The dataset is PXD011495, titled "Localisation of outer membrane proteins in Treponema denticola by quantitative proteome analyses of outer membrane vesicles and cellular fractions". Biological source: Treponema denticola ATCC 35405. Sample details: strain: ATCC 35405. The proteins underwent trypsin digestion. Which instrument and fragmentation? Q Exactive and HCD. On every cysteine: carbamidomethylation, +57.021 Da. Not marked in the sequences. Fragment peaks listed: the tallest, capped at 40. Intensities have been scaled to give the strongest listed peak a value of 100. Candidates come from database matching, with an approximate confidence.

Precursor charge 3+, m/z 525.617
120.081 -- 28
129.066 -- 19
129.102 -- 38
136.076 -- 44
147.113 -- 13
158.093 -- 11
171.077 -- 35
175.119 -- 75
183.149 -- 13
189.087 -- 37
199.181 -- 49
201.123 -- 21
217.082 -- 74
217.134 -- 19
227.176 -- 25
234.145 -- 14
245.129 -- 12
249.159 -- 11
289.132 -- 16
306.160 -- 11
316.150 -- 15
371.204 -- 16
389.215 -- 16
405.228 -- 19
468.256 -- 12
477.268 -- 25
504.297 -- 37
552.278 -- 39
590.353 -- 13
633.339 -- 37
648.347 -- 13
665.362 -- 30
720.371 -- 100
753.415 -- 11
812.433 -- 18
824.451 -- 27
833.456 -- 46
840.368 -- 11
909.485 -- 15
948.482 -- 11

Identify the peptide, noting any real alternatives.
KQNPPTPFLYVDR
Conf.: 99%

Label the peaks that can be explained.
175.119 -> y1, 136.076 -> immonium Y, 552.278 -> y4, 665.362 -> y5, 120.081 -> b2-H2O++, 812.433 -> y6, 389.215 -> y3, 371.204 -> b3, 909.485 -> y7, 648.347 -> b6-H2O, 468.256 -> b4, 158.093 -> y1-NH3
Likely co-fragmented peptide: ILAYISGVSK (2+, m/z 525.81): 147.113 -> y1, 227.176 -> b2, 234.145 -> y2, 477.268 -> y5, 590.353 -> y6, 753.415 -> y7, 824.451 -> y8